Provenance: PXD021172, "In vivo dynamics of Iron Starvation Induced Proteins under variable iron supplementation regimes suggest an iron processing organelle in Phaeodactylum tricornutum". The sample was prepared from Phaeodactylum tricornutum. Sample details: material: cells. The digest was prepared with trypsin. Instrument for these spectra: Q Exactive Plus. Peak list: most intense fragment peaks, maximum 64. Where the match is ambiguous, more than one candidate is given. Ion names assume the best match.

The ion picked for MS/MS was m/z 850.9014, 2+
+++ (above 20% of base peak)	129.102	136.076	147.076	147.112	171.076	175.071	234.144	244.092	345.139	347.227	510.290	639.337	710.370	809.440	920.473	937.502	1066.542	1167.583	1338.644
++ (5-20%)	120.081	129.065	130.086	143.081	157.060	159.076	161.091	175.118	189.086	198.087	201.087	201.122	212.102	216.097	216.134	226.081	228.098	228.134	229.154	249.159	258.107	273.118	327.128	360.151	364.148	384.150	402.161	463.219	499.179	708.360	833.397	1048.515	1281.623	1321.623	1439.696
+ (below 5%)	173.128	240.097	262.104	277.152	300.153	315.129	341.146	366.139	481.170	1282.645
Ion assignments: 147.112 (y1 +K), 234.144 (y2 +S), 347.227 (y3 +I), 510.290 (y4 +Y), 639.337 (y5 +E), 710.370 (y6 +A), 809.440 (y7 +V), 937.502 (y8 +Q), 1066.542 (y9 +E), 1167.583 (y10 +T), 1281.623 (y11 +N), 1338.644 (y12 +G), 1439.696 (y13 +T), 175.071 (b2 +SS), 262.104 (b3 +S), 129.102 (y1-H2O), 130.086 (y1-NH3), 216.134 (y2-H2O), 920.473 (y8-NH3), 1048.515 (y9-H2O), 1321.623 (y12-NH3), 157.060 (b2-H2O), 244.092 (b3-H2O), 345.139 (b4-H2O), 402.161 (b5-H2O), 147.076 (a2), 159.076 (internal TG), 161.091 (internal ST-CO), 171.076 (internal ST-H2O), 173.128 (internal IS-CO), 189.086 (internal ST), 198.087 (internal NT-H2O), 201.087 (internal AE), 201.122 (internal IS), 216.097 (internal NT), 228.134 (internal QV), 240.097 (internal EQ-H2O), 249.159 (internal YI-CO), 258.107 (internal EQ), 273.118 (internal TGN), 277.152 (internal YI), 300.153 (internal VAE), 360.151 (internal STGN), 364.148 (internal AEY), 463.219 (internal VAEY), 136.076 (Imm-Y)
Proposed peptide: SSSTGNTEQVAEYISK, confident
Elemental formula: C70H113N19O30
Precursor mass error: -1.1 ppm
Intensity explained: 86%
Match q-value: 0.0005
Protein match: Flavodoxin-like domain-containing protein (PTTT1_LOCUS35102, A0A8J9X989)
Peptide ends: one end was not made by the enzyme
Order not shown by the fragments: none